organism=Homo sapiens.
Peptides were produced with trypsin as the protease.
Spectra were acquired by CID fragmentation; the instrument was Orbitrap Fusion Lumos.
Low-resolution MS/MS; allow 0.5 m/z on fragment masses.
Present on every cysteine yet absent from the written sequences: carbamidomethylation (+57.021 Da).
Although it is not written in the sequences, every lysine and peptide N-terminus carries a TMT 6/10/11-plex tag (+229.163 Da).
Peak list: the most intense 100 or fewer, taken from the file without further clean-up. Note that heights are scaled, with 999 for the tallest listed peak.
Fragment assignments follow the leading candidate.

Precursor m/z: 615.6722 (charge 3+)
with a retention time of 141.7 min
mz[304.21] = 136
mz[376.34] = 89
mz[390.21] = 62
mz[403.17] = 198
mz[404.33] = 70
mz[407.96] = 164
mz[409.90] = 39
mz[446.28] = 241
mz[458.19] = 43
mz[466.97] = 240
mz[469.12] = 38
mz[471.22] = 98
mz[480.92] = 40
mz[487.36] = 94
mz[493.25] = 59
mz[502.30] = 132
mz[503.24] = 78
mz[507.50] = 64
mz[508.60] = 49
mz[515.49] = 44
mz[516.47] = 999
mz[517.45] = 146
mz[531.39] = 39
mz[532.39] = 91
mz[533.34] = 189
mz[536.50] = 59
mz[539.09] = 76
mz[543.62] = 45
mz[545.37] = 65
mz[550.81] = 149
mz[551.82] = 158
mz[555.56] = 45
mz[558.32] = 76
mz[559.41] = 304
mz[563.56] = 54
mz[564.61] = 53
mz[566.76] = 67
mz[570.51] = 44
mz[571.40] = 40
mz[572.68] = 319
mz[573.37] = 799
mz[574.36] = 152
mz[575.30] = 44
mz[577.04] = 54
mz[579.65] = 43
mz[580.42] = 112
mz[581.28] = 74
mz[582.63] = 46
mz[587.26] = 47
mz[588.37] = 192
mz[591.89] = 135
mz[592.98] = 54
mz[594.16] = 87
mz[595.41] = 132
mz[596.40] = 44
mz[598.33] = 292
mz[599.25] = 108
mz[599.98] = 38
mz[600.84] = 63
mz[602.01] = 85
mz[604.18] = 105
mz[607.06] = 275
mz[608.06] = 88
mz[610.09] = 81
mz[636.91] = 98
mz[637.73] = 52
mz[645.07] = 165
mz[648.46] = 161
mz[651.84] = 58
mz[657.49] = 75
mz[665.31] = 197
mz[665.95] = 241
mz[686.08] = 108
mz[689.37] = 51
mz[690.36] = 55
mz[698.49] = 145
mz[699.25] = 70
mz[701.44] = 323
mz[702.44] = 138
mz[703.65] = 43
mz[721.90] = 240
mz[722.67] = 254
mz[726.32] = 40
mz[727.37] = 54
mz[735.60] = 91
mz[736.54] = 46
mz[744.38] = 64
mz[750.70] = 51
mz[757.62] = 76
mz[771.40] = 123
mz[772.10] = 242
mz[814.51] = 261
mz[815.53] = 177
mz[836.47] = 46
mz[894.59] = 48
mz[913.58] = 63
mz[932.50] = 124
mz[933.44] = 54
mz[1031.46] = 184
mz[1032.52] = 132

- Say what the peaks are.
  304.21 -> y2 +ER | 403.17 -> y3 +V | 573.37 -> y5 +GL | 701.44 -> y6 +Q | 814.51 -> y7 +I | 407.96 -> y7^2 | 913.58 -> y8 +V | 558.32 -> b3 +LSQ | 689.37 -> b4 +M | 932.50 -> b6 +DQ | 1031.46 -> b7 +V | 572.68 -> b8^2 +I | 636.91 -> b9^2 +Q | 665.31 -> b10^2 +G | 721.90 -> b11^2 +L | 771.40 -> b12^2 +V | 516.47 -> y4 or b7^2 | 404.33 -> y3 iso1 | 574.36 -> y5 iso1 | 702.44 -> y6 iso1 | 815.53 -> y7 iso1 | 933.44 -> b6 iso1 | 1032.52 -> b7 iso1

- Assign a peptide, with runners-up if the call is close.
  LSQMDQVIQGLVER, probability 99%